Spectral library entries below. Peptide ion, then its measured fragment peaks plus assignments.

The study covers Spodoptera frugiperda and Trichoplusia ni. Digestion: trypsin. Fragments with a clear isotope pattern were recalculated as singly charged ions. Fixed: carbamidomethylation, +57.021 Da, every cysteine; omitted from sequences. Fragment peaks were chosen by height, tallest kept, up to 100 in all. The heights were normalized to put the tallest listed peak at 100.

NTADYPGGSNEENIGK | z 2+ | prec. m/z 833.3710
110.072	3	?
112.087	3	?
119.082	3	?
129.066	2	?
129.102	6	y1-H2O
130.086	2	y1-NH3
136.076	20	immonium Y
143.082	8	?
147.113	4	y1
155.081	3	int. PG
156.077	6	?
157.109	2	?
158.092	6	?
171.076	11	?
173.092	4	int. TA
175.119	78	?
186.124	3	y2-H2O
187.071	3	int. AD
188.103	26	a2
198.087	12	b2-H2O
199.072	6	b2-NH3
204.134	18	y2
212.103	3	int. PGG
216.098	68	b2
217.082	3	?
226.083	2	int. NE-H2O
226.119	2	?
227.114	3	?
230.114	5	?
241.130	3	?
244.093	2	int. NE
251.098	7	?
269.125	9	b3-H2O
270.107	10	b3-NH3
273.120	5	?
278.114	4	?
284.070	8	?
287.135	8	b3
288.118	14	int. TAD
297.156	4	?
304.042	4	?
317.218	5	y3
334.139	5	?
339.130	3	?
344.157	14	?
375.079	28	?
384.151	17	b4-H2O
385.134	18	b4-NH3
396.150	3	?
402.162	36	b4
405.177	4	?
410.244	3	?
413.176	4	int. PGGSN
423.187	2	?
431.262	9	y4
443.225	3	?
446.153	10	?
474.148	17	?
476.174	2	?
502.196	2	?
503.182	2	?
520.205	7	?
525.195	4	?
531.289	3	?
537.231	4	a5
542.221	5	int. PGGSNE
545.183	4	?
547.214	3	b5-H2O
548.202	3	b5-NH3
556.345	2	?
557.350	5	?
560.306	7	y5
565.225	3	b5
653.250	2	?
654.237	3	?
671.259	10	?
689.350	4	y6
743.313	7	?
767.297	2	?
768.277	8	?
785.302	16	?
792.296	3	?
803.393	4	y7
816.307	3	?
817.288	3	?
870.394	8	?
881.366	5	?
890.418	3	y8
898.391	17	?
947.447	6	y9
973.422	3	?
1004.464	16	y10
1030.480	3	?
1083.504	3	y11-H2O
1084.494	12	y11-NH3
1101.517	100	y11
1264.581	11	y12
1374.637	2	?
1379.598	2	y13
1380.612	2	y13 iso1
Confidence: near certain

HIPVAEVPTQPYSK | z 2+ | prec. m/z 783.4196
110.072	32	immonium H
129.102	2	y1-H2O
136.076	1	immonium Y
138.066	6	?
147.113	2	y1
166.061	1	?
169.134	8	int. PV-CO
175.119	3	?
178.134	12	?
197.129	5	int. PV
206.129	3	?
212.103	2	?
216.135	2	y2-H2O
223.156	100	a2
233.128	1	?
234.124	1	?
234.145	4	y2
251.150	54	b2
252.112	2	?
268.166	5	int. PVA
300.155	3	int. VAE
309.156	4	int. PTQ-H2O
327.166	6	int. PTQ
348.156	2	int. PYS
351.203	1	?
369.214	1	?
379.196	1	y3-H2O
397.209	14	y3
468.281	3	?
476.253	2	y4-H2O
494.261	20	y4
496.277	12	int. PVAEV
587.284	2	int. PTQPY
604.308	1	y5-H2O
605.294	4	y5-NH3
674.314	2	int. PTQPYS
692.331	1	?
711.402	1	?
718.353	4	?
719.357	31	?
723.369	3	y6
746.420	2	b7
802.405	3	y7-H2O
804.418	3	?
820.421	39	y7
919.488	6	y8
1048.531	2	y9
1119.569	5	y10
1127.576	1	?
1218.628	1	y11
1297.669	2	y12-H2O
1313.641	1	?
1315.691	23	y12
Confidence: near certain

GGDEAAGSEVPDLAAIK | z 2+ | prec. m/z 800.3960
110.072	40	?
115.050	8	b2
115.087	8	?
120.081	62	?
129.066	11	?
129.102	83	y1-H2O
130.086	23	y1-NH3
136.076	45	?
141.066	6	?
145.061	7	?
147.113	38	y1
155.081	6	?
156.077	22	?
157.133	6	?
158.092	9	?
165.102	6	?
171.113	12	?
173.056	10	?
175.119	23	?
181.097	14	?
182.081	8	?
183.055	7	?
183.076	6	?
183.113	8	?
183.149	13	?
185.165	7	?
186.087	6	?
186.123	9	?
187.108	10	?
199.108	12	?
200.139	32	?
201.086	10	?
201.123	8	?
204.134	25	?
211.144	7	?
212.102	9	?
213.087	13	?
217.134	7	?
223.107	100	?
226.119	9	?
226.154	10	?
227.101	8	?
228.134	32	?
229.117	12	?
230.077	44	b3
233.164	10	?
240.098	7	?
240.134	7	?
241.080	6	?
244.093	6	?
245.075	23	?
245.128	6	?
251.102	56	?
254.112	12	?
256.094	23	?
276.132	16	?
301.114	17	?
303.203	12	?
316.112	20	int. DEA
326.171	27	int. EVP
327.203	20	?
331.233	15	y3
341.146	11	?
345.142	11	int. AGSE
350.171	11	?
359.119	13	b4
372.150	9	?
385.134	13	?
397.208	18	int. PDLA
402.271	18	y4
404.193	8	?
412.143	9	b5-H2O
414.237	7	?
430.154	11	b5
431.261	7	?
440.258	6	?
456.172	9	?
468.245	34	int. PDLAA
501.200	10	b6
503.266	8	?
513.232	10	?
515.355	20	y5
519.213	7	?
542.297	6	?
559.319	7	?
581.331	11	int. PDLAAI
656.281	13	?
706.389	22	?
727.435	75	y7
805.460	15	?
826.507	13	y8
840.409	8	?
899.407	9	?
911.444	6	?
1042.586	12	y10
1099.603	39	y11
1168.572	12	?
1170.636	29	y12
1241.678	6	y13
1266.642	10	?
Confidence: near certain

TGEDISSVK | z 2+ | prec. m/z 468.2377
110.072	24	?
113.071	7	?
115.051	5	?
115.087	3	?
120.081	7	?
129.066	15	?
129.102	37	y1-H2O
130.050	5	?
130.086	20	y1-NH3
131.082	51	a2
136.076	9	?
141.066	10	b2-H2O
147.076	9	int. SS-CO
147.113	37	y1
156.077	6	?
157.061	3	int. SS-H2O
159.076	100	b2
166.061	3	?
173.129	9	int. IS-CO
175.072	7	int. SS
175.119	8	?
185.165	61	?
186.087	5	?
187.071	16	int. GE
197.128	31	?
199.180	5	?
201.123	17	int. IS
213.160	17	?
215.139	33	?
215.624	7	?
225.123	7	?
226.119	12	?
227.066	3	int. ED-H2O
229.118	11	int. DI
243.134	3	?
244.129	3	?
245.077	10	int. ED
246.181	12	y2
249.120	3	?
256.127	5	?
270.109	7	b3-H2O
273.119	4	?
288.119	14	b3
302.098	9	int. GED
312.156	8	?
333.216	17	y3
337.186	3	?
340.150	4	?
342.202	5	?
360.152	4	?
367.160	3	?
372.224	25	?
385.128	4	?
385.177	5	?
402.234	4	y4-H2O
403.145	14	b4
408.708	3	y8-H2O^2
415.189	3	?
420.245	51	y4
430.242	24	?
471.113	3	?
484.243	3	?
488.236	3	?
500.319	9	?
514.215	3	?
533.330	35	y5
555.253	4	?
600.155	5	?
600.258	3	?
628.250	5	?
630.343	3	y6-H2O
648.357	77	y6
670.305	3	?
699.822	4	?
702.375	4	?
706.389	8	?
709.827	3	?
729.195	8	?
759.387	14	y7-H2O
771.397	3	?
777.398	66	y7
789.408	14	?
816.409	10	y8-H2O
834.420	95	y8
839.379	4	?
858.237	4	?
899.450	3	?
908.452	3	?
917.340	3	?
917.459	10	?
926.468	16	?
935.482	6	?
1057.510	7	?
1168.544	3	?
1224.569	5	?
1242.589	15	?
1311.605	5	?
1329.622	14	?
1416.653	18	?
1529.729	3	?
Confidence: near certain

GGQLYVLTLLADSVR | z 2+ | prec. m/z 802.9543
110.071	12	?
112.087	4	immonium R-NH3
115.050	19	b2
115.086	3	?
120.081	71	?
129.065	4	?
129.103	26	?
130.086	15	?
130.586	2	?
132.077	15	?
133.086	4	?
136.075	35	immonium Y
141.139	3	?
147.113	23	?
157.098	3	?
158.092	5	y1-NH3
169.097	3	int. SV-H2O
169.134	3	?
169.802	3	?
174.055	3	?
175.119	54	y1
183.055	5	?
183.113	3	?
183.149	3	?
186.088	4	int. GQ
187.108	5	int. SV
197.128	4	int. LT-H2O
199.180	15	int. LL-CO
201.123	17	?
211.144	4	?
213.158	3	int. VL
214.155	3	int. QL-CO
215.114	4	a3
215.138	5	int. LT
219.112	3	?
226.156	5	?
227.064	3	?
227.176	5	int. LL
228.133	4	?
229.118	6	?
230.114	3	?
235.109	3	?
235.144	5	?
240.136	3	?
242.150	4	int. QL
243.109	80	b3
243.134	5	?
244.167	28	?
245.076	4	?
249.159	4	int. LY-CO
260.197	5	?
261.160	9	?
274.187	5	y2
277.154	16	int. LY
297.156	6	?
311.172	16	?
328.196	13	a4
331.201	3	?
339.166	3	b4-NH3
356.194	24	b4
361.149	13	?
361.219	62	y3
371.240	7	?
384.155	4	?
401.211	12	?
402.166	4	?
406.172	5	?
410.239	6	?
424.259	4	?
429.205	3	?
446.243	3	?
474.236	19	?
476.242	4	y4
478.282	3	?
502.230	5	b5-NH3
519.258	11	b5
547.284	16	y5
573.305	3	?
587.318	3	?
626.395	4	?
660.370	41	y6
732.405	3	?
773.450	17	y7
874.502	75	y8
987.585	100	y9
992.852	3	?
1086.650	85	y10
1249.713	82	y11
1316.651	3	?
Confidence: near certain